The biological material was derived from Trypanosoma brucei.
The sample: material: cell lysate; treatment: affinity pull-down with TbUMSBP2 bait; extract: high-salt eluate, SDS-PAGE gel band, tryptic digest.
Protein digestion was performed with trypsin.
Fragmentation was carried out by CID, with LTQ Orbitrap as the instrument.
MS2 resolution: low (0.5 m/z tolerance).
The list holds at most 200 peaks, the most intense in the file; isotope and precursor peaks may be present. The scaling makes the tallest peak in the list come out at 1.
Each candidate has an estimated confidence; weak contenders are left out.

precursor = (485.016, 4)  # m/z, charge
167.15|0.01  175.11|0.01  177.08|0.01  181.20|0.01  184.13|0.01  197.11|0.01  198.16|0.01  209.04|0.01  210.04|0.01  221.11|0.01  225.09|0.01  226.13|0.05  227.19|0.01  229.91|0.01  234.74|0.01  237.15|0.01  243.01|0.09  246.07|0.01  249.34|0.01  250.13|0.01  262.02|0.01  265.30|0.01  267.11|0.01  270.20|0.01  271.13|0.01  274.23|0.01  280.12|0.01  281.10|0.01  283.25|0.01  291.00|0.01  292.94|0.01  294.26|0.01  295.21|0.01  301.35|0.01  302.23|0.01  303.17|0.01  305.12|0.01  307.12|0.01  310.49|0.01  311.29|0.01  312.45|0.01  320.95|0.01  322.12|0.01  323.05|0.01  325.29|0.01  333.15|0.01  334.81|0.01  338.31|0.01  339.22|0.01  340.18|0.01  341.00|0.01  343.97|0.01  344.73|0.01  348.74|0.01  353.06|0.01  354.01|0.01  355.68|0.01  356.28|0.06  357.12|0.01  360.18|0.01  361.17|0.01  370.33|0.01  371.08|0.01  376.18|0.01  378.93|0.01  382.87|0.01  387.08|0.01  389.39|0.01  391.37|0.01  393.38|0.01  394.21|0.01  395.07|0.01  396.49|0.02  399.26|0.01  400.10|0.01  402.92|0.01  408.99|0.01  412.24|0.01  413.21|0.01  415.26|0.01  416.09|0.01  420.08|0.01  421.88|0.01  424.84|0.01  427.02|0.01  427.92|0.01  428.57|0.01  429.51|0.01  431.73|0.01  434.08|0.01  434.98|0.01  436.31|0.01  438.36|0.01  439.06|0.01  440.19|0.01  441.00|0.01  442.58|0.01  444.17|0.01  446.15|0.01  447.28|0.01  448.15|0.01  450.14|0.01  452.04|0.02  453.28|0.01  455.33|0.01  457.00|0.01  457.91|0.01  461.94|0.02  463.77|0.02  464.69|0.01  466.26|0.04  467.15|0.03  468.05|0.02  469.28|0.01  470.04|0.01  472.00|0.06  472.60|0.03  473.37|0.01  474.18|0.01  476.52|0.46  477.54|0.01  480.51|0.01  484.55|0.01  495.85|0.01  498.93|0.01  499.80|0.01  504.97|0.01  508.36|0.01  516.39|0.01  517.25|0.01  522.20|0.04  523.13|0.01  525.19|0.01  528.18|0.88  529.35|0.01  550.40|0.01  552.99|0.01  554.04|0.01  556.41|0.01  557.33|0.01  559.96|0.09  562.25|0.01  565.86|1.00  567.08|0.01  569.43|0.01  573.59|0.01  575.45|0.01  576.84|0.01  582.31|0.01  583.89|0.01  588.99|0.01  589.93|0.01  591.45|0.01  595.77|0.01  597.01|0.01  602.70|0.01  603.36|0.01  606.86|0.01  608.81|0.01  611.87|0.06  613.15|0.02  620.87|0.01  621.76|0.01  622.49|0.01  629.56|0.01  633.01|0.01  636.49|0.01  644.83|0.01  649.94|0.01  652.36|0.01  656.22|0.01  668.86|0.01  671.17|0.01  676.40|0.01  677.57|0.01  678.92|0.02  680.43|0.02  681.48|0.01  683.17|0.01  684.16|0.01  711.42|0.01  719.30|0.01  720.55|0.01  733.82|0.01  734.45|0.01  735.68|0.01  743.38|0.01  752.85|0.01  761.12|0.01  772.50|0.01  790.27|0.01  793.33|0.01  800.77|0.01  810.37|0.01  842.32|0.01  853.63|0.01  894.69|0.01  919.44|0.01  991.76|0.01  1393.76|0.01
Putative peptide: NQLPQNPHNTIYTIKR - very strong, 99%
Calculated mass: 1936.0279 Da
Backbone bonds with an ion: 3 of 15
From protein: Glucose-regulated protein 78, putative (Tb11.02.5450, Q384Q5)
Species: Trypanosoma brucei
Measured neutral mass: 1936.035 Da
Residues whose order the peaks leave open: N1-Q2, P4-I11, Y12-R16
Assignments:
680.43	y5
528.18	y13^3
565.86	y14^3
243.01	b2
356.28	b3
559.96	y14-H2O^3
226.13	b2-NH3
357.12	b3 13C
681.48	y5 13C